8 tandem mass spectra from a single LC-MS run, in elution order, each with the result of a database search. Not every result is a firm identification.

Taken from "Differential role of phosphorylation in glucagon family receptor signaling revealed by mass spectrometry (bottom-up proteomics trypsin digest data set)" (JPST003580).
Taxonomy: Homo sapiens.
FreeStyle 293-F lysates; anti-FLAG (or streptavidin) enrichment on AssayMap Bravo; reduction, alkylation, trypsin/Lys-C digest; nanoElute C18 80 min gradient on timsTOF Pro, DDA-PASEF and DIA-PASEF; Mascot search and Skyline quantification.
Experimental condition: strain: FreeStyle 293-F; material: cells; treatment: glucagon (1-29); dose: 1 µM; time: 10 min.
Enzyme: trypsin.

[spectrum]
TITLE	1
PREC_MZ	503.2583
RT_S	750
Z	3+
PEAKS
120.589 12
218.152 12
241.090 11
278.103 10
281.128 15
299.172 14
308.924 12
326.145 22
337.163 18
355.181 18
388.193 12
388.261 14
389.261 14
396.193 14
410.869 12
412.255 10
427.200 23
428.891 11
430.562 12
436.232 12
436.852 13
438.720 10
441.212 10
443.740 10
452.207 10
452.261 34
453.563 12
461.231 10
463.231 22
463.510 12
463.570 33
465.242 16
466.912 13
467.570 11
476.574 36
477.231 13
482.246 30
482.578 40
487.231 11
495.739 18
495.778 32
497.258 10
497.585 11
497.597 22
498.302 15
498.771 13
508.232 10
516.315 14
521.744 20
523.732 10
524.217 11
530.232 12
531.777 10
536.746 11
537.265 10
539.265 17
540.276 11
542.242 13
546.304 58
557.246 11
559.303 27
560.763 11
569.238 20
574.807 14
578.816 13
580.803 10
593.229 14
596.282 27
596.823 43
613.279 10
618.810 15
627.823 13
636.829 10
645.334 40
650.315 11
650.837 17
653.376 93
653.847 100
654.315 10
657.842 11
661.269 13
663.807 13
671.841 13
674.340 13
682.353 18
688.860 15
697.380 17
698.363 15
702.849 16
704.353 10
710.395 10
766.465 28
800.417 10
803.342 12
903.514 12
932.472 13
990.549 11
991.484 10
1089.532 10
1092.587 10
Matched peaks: no ion series assigned
Leading candidate: unassigned

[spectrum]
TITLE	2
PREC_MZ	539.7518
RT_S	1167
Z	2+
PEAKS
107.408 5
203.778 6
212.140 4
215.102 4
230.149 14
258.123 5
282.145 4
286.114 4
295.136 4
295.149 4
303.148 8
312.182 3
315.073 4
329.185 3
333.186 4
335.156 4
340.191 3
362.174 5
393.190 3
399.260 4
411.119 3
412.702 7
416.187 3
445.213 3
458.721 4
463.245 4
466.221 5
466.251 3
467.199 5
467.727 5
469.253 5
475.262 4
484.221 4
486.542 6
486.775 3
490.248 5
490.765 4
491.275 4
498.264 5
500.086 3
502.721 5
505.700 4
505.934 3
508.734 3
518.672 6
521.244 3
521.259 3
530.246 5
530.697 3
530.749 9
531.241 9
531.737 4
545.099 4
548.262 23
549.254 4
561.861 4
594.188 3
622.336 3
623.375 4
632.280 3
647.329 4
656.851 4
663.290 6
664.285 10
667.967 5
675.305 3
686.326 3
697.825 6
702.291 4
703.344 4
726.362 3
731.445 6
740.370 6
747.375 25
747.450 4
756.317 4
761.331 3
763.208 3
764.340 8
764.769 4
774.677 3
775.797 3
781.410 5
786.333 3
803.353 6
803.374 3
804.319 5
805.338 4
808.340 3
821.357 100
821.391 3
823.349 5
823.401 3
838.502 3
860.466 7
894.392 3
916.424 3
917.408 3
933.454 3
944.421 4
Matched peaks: y2 335.156 | y4 548.262 | y5 663.290 | y6 764.340 | y7 821.357 | y8^2 467.727 | b5 531.241 | y7-18 803.353 | y7-17 804.319 | y8-18 916.424 | y8-17 917.408 | y8-18^2 458.721 | a2 230.149 | precursor-18^2 530.749
Leading candidate: [Carbamidomethyl]-SIGTDNVC[Carbamidomethyl]R
Assignment confidence: good, 85%
Could also be: other, speculative, 15%
Chemical formula: C41H71N15O17S
Matched intensity: 35%
Cleavages seen: 6 of 8
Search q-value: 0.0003
Protein's organism: Homo sapiens

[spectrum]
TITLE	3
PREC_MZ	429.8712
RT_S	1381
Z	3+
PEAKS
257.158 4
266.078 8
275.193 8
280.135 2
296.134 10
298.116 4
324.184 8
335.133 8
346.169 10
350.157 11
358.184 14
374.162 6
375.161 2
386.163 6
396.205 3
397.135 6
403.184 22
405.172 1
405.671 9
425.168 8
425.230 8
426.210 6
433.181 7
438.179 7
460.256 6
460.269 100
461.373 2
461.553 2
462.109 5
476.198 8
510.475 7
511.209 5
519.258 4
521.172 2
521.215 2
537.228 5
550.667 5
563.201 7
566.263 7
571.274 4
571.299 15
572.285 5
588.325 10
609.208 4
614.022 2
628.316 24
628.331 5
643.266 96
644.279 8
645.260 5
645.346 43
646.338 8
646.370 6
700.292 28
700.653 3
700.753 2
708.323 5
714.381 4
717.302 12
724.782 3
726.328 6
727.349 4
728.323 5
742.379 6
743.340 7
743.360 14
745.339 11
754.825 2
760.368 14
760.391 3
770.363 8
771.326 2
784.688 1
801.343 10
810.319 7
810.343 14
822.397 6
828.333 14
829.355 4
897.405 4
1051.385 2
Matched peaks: y3 460.269 | y4 588.325 | y5 645.346 | y6 760.368 | b2 374.162 | b5 643.266 | b6 700.292 | b7 828.333 | y2-17 257.158 | y4-17 571.299 | y5-17 628.316 | y6-17 743.340 | y8-17 897.405 | b4-17 511.209 | b7-18 810.343 | b7-18^2 405.671 | a2 346.169 | a3 403.184
Leading candidate: [Carbamidomethyl]-RC[Carbamidomethyl]GPDGQWVR
Assignment confidence: fair, 75%
Could also be: other, speculative, 25%

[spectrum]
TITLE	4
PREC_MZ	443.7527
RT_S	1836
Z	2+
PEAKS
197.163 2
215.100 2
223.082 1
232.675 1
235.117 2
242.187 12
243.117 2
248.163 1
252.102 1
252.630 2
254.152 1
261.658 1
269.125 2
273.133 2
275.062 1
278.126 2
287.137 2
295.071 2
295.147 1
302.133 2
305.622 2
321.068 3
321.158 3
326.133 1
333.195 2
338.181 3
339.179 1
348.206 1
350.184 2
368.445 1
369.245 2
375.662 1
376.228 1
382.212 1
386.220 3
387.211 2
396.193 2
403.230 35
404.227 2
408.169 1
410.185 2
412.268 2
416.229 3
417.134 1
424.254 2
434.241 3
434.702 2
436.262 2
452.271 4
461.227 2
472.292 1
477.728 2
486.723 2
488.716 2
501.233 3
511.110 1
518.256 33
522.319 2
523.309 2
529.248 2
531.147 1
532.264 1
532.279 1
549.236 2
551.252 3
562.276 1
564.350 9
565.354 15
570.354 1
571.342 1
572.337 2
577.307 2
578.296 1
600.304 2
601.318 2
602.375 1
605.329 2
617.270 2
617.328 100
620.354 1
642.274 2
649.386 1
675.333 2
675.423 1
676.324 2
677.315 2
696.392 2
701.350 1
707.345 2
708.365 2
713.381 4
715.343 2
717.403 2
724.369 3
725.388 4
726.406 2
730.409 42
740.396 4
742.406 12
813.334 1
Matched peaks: y3 403.230 | y4 518.256 | y5 617.328 | y6 730.409 | b3 369.245 | y2-17 287.137 | y4-17 501.233 | y5-17 600.304 | y6-17 713.381 | a2 242.187
Leading candidate: [Carbamidomethyl]-VLVDVER
Assignment confidence: good, 90%
Could also be: none
Chemical formula: C38H67N11O13
Matched intensity: 55%
Cleavages seen: 4 of 6
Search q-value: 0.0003
Protein's organism: Homo sapiens

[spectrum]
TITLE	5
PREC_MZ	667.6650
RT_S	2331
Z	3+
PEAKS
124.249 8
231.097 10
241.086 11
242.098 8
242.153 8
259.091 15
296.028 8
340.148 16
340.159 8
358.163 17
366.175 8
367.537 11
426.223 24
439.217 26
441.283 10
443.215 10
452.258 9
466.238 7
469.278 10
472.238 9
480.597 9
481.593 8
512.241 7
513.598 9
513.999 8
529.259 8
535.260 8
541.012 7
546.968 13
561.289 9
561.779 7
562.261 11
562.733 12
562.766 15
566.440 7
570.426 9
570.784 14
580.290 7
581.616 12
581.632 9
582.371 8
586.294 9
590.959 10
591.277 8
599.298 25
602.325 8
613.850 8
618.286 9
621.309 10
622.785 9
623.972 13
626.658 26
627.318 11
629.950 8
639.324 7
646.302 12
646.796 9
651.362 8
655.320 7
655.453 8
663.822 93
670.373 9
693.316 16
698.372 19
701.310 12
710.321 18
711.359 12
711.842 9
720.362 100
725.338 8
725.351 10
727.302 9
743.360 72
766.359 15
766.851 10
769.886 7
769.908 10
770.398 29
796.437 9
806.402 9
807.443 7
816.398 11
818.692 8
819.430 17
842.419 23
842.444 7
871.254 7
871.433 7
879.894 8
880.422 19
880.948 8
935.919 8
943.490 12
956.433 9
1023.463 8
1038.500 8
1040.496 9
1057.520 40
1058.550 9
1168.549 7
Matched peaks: y6 693.316 | y7 806.402 | y8^2 472.238 | y12^2 710.321 | y13^2 766.851 | y14^2 816.398 | y15^2 880.422 | b2 242.153 | b4 469.278 | b5 582.371 | b7 842.444 | y12-18^2 701.310 | y16-17^2 935.919 | b4-17 452.258 | b9-18 1040.496 | a4 441.283
Leading candidate: LQQVLQ[Deamidated]MESHIQSTSDR
Assignment confidence: fair, 65%
Could also be: other, speculative, 35%

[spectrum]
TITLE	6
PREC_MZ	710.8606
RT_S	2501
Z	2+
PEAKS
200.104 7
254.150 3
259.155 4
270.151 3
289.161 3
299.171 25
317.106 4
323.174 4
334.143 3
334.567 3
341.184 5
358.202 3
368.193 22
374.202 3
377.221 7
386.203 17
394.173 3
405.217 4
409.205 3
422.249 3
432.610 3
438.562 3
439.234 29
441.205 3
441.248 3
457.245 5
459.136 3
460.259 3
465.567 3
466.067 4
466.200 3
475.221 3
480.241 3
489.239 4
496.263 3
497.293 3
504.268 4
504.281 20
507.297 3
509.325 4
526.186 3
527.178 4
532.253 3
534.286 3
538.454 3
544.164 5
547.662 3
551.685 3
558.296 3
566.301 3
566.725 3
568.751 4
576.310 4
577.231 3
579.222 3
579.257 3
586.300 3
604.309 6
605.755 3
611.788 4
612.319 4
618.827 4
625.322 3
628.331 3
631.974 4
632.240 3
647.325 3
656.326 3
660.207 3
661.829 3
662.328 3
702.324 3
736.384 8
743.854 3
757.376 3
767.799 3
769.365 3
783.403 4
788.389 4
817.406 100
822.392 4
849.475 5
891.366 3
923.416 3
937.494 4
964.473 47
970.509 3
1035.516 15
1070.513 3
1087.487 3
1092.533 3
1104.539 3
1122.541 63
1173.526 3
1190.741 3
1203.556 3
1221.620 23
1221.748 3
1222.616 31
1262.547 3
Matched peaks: y4 504.281 | y7 817.406 | y7^2 409.205 | y8 964.473 | y9 1035.516 | y10 1122.541 | y11 1221.620 | b2 200.104 | b3 299.171 | b4 386.203 | b5 457.245 | b6 604.309 | y10-18 1104.539 | b4-18 368.193 | b5-18 439.234 | b6-18 586.300 | a6 576.310 | internal VSAF 405.217 | y11 iso1 1222.616
Leading candidate: [Carbamidomethyl]-AAVSAFPTDSLER
Assignment confidence: fair, 70%
Could also be: other, speculative, 30%

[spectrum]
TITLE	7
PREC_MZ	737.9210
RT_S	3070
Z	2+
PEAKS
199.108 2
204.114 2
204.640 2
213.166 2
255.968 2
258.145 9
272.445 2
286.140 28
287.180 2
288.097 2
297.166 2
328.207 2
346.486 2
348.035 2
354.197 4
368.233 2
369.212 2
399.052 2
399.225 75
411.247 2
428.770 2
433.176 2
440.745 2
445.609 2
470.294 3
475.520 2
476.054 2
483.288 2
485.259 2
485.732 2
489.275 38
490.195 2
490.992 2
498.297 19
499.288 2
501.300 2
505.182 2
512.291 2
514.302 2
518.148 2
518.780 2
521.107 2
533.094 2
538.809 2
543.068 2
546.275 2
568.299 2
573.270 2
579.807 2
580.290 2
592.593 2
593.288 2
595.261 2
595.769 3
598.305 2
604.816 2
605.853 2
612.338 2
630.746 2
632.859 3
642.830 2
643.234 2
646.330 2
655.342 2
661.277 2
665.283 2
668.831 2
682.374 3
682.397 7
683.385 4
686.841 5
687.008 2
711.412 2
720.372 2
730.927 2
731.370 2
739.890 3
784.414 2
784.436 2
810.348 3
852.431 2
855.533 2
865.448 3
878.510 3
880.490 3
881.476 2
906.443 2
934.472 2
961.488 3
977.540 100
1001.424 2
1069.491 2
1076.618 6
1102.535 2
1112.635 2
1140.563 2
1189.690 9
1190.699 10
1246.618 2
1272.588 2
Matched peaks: y4 514.302 | y6 682.397 | y8 880.490 | y8^2 440.745 | y9 977.540 | y9^2 489.275 | y10 1076.618 | y10^2 538.809 | y11 1189.690 | b2 286.140 | b3 399.225 | b4 498.297 | y3-17 368.233 | y5-17 568.299 | a2 258.145 | internal PT 199.108 | y11 iso1 1190.699
Leading candidate: [Carbamidomethyl]-VELVPPTPAEIPR
Assignment confidence: fair, 70%
Could also be: other, speculative, 30%

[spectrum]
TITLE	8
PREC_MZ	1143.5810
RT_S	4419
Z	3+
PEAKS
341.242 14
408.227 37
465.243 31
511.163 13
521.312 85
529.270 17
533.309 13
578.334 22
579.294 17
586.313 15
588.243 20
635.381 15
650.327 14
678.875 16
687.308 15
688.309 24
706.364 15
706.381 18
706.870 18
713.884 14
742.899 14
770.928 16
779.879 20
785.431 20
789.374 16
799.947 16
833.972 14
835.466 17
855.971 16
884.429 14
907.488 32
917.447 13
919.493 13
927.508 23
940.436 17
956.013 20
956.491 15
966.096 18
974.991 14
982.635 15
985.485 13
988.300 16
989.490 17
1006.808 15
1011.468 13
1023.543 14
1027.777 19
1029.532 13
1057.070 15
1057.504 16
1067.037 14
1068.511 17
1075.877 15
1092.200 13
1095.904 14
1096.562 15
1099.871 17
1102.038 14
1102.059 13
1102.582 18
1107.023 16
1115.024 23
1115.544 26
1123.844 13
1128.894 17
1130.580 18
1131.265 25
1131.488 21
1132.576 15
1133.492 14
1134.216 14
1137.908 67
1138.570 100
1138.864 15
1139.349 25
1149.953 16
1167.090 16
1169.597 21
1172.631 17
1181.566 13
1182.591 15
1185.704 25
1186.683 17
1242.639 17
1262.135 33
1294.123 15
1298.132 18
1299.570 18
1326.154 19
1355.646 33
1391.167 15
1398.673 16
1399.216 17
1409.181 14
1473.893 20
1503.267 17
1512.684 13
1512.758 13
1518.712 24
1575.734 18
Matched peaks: y3 408.227 | y4 521.312 | y8 907.488 | y10 1169.597 | y11 1355.646 | y12 1518.712 | y13 1575.734 | y27^2 1503.267 | b14^2 713.884 | b18^2 927.508 | b19^2 956.013 | b21^2 1130.580 | b24^2 1326.154 | y18-18^2 1057.504 | b9-17 884.429 | b11-17 1096.562 | precursor-17^3 1137.908
Leading candidate: KPPTFGDASVIALELLNSGYE[Carbamidomethyl]FDEGSIIFNK
Assignment confidence: speculative, 35%
Could also be: other, fair, 65%